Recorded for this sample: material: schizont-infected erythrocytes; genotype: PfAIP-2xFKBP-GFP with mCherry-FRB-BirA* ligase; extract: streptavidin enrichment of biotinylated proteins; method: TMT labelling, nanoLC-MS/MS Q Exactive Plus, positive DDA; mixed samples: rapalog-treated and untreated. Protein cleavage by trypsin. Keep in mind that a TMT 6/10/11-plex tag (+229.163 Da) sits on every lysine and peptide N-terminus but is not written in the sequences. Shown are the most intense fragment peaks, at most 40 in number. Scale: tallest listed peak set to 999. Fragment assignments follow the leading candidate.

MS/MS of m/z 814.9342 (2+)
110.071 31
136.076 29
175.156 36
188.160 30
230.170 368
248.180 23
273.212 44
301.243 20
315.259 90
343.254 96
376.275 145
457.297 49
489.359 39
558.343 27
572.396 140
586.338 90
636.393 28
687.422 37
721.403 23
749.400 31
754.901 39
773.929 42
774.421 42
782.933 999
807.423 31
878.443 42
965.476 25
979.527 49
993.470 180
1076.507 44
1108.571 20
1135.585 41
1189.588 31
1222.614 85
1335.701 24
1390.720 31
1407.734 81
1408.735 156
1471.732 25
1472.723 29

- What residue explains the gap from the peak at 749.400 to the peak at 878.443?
  With a residue mass of 129.043, glutamate (E) matches the gap of 129.043.

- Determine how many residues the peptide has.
  Length: 9 residues.

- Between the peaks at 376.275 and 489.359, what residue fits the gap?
  For a gap of 113.084, the match is leucine or isoleucine (L/I), with residue mass 113.084.

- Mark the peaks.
    782.93 p-CH4SO++
  230.17 cleaved tag
  993.47 b(6)
  376.28 y(1)
  572.40 y(3)-CH4SO
  343.25 b(1)
  315.26 a(1)
  586.34 b(3)
  1222.61 y(8)-CH4SO
  979.53 y(6)-CH4SO
  457.30 b(2)
  1076.51 b(7)-CH4SO
  878.44 b(5)
  489.36 y(2)
  687.42 y(4)-CH4SO
  749.40 b(4)
  1189.59 b(8)-CH4SO
  136.08 Y immonium
  636.39 y(3)
  558.34 a(3)
  965.48 a(6)
  721.40 a(4)
  1108.57 y(7)-CH4SO

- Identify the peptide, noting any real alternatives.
  #1 INEYEDM[Oxidation]IK [99%]

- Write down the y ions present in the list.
  y1, y2 and y3.

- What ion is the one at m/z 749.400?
  The signal at m/z 749.400 corresponds to b(4), namely the first 4 residues (INEY), charge 1+.